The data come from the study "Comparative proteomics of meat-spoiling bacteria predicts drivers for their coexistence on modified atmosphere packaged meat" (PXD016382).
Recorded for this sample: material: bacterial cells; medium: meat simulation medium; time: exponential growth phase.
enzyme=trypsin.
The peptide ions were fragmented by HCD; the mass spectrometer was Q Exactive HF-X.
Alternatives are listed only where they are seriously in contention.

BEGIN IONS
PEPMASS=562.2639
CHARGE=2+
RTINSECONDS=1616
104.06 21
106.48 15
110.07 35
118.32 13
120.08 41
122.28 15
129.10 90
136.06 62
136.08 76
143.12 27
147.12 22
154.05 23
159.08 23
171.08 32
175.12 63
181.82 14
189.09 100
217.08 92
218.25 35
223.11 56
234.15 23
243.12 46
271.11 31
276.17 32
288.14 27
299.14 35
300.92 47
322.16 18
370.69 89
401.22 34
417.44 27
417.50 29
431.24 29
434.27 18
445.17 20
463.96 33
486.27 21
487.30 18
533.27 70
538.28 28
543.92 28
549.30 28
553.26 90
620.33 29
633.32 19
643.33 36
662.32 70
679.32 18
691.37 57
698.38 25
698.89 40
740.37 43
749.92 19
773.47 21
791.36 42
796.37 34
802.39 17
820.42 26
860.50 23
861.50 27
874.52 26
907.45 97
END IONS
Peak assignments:
ion	m/z
y1	147.12
y2	234.15
y4	434.27
y5	549.30
y6	620.33
y7	691.37
y8	820.42
y9	907.45
b2	217.08
y1-H2O	129.10
a2	189.09
p-H2O 2+	553.26
Best match: SESEAAN[+0.9840]SLSK, 99%
PTMs: deamidation on N7 | Elemental formula: C44H74N12O22 | Calculated mass: 1122.5041 Da | Mass error: +8.2 ppm | Matched intensity: 29% | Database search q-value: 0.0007 | Source protein: Transcription termination/antitermination protein NusA (nusA, A0A9Q3SXR6) | Precursor neutral mass: 1122.513 Da